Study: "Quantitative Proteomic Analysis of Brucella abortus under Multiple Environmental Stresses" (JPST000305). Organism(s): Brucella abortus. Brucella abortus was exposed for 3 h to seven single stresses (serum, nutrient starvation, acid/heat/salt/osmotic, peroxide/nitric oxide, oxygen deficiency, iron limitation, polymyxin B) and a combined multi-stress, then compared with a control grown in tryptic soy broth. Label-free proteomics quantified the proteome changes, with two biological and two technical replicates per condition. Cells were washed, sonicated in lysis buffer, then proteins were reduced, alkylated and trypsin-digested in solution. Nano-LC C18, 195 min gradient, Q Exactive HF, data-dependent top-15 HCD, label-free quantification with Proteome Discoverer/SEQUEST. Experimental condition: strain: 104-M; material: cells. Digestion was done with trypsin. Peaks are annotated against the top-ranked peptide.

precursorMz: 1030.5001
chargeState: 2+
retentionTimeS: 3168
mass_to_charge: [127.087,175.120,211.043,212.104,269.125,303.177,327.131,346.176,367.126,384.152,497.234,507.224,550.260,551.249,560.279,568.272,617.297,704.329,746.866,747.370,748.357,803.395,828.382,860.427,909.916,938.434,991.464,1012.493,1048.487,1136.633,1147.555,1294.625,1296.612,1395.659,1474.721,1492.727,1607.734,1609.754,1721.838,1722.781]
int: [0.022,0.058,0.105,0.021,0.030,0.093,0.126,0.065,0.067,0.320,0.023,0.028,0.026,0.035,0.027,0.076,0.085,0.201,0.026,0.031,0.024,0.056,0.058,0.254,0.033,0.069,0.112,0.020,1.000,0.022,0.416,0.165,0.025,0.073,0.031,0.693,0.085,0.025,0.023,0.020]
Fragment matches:
| m/z | ion |
|---|---|
| 175.12 | y1 +R |
| 303.18 | y3 +GA |
| 560.28 | y6 +GAE |
| 617.30 | y7 +G |
| 704.33 | y8 +S |
| 803.40 | y9 +V |
| 860.43 | y10 +G |
| 991.46 | y11 +M |
| 1048.49 | y12 +G |
| 1147.56 | y13 +V |
| 1294.63 | y14 +F |
| 1395.66 | y15 +T |
| 1492.73 | y16 +P |
| 746.87 | y16²⁺ |
| 1607.73 | y17 +D |
| 909.92 | y19²⁺ +PN |
| 938.43 | y20²⁺ +G |
| 568.27 | b6 |
| 1012.49 | b10 |
| 1474.72 | y16-H2O |
| 550.26 | b6-H2O |
| 551.25 | b6-NH3 |
| 748.36 | b8-H2O |
| 212.10 | internal PN |
| 269.13 | internal GPN |
| 327.13 | internal PND |
| 346.18 | internal PTF |
| 384.15 | internal GPND |
| 747.37 | y16²⁺ 13C |
Likeliest peptide: ALGPNDPTFVGMGVSGGAEGAR
How sure: 99%
Elemental formula: C87H138N26O30S | Explained intensity: 91% | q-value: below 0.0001 | From protein: 6-phosphogluconate dehydrogenase, decarboxylating (gnd, Q579X5) | Location: 116-137 | Species: Brucella abortus | Measured neutral mass: 2058.986 Da | Stretches of unproven order: A1-L2, P4-N5, G17-E19, G20-A21